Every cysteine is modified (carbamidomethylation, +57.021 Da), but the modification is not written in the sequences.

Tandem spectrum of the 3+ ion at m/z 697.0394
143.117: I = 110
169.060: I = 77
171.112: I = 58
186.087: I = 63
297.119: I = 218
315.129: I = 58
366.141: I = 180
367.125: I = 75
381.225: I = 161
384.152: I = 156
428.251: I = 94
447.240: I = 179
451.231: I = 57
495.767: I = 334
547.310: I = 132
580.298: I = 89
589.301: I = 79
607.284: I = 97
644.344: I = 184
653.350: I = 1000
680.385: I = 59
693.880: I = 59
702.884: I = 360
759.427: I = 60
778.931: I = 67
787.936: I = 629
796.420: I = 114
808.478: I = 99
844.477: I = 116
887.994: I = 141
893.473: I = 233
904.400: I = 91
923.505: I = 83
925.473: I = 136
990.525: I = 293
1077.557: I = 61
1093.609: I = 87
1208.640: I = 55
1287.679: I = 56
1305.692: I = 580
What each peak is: 143.117 internal-IG-CO, 169.060 b2-H2O, 171.112 internal-IG, 186.087 internal-GQ, 297.119 b3-H2O, 315.129 b3, 381.225 y3, 384.152 b4-H2O, 547.310 y10++, 644.344 y12-H2O++, 653.350 y12++, 680.385 y6, 693.880 y13-H2O++, 702.884 y13++, 759.427 y14++, 778.931 y15-H2O++, 787.936 y15++, 808.478 y7, 844.477 y16++, 887.994 y17++, 923.505 y8, 1093.609 y10, 1208.640 y11, 1287.679 y12-H2O, 1305.692 y12
Interpretation: EGQSIGIVPDGIDKNGKPHK
How sure: 0.99
Mods: none; Calculated mass: 2088.0964 Da; Cleavages seen: 12 of 19; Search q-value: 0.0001

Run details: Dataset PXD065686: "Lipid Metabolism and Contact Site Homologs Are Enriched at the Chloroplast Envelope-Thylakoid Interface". Sample origin: Lathyrus oleraceus. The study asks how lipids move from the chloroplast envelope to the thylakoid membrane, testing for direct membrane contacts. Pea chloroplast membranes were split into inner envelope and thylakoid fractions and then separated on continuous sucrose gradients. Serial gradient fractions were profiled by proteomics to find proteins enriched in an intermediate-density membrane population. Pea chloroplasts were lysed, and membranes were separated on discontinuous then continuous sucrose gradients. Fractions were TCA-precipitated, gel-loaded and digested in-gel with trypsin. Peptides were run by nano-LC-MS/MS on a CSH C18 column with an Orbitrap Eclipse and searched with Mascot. Sample conditions: material: chloroplast membrane fraction; extract: sucrose gradient membrane fraction, in-gel tryptic digest. Digestion protease: trypsin. Acquisition was done on Orbitrap Eclipse.